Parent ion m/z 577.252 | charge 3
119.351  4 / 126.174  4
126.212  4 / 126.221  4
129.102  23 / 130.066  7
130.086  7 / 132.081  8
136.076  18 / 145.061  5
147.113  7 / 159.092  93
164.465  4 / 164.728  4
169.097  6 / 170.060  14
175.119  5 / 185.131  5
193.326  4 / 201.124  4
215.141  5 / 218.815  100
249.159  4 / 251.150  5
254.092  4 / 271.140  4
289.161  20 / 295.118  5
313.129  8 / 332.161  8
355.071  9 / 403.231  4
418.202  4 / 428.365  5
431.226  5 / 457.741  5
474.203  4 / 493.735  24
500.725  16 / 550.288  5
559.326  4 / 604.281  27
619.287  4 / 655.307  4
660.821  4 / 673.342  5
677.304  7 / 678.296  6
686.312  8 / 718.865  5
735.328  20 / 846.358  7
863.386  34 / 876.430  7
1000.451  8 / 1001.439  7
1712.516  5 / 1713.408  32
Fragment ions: 175.12 -> y1 +R; 289.16 -> y2 +N; 418.20 -> y3 +E; 604.28 -> y4 +W; 735.33 -> y5 +M; 863.39 -> y6 +Q; 1000.45 -> y7 +H; 500.73 -> y7++; 686.31 -> y10++ +EEL; 846.36 -> y6-NH3; 677.30 -> y10-H2O++; 145.06 -> a2; 159.09 -> imm(W)
Possible identities:
1. DGWEELHQMWENR | 99%
PTMs: none | Calculated monoisotopic mass: 1728.7315 Da | Intensity explained: 38% | Cleavages seen: 8 of 12 | Protein match: Spectrin beta chain (beta-Spec, Q00963)

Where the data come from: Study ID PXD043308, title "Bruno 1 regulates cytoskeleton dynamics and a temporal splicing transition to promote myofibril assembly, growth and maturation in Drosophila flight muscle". The sample was sourced from Drosophila melanogaster. Conditions of this sample: material: flight muscle. Peptides were produced with trypsin as the protease. The mass spectrometer used was Q Exactive HF, with HCD as the fragmentation method.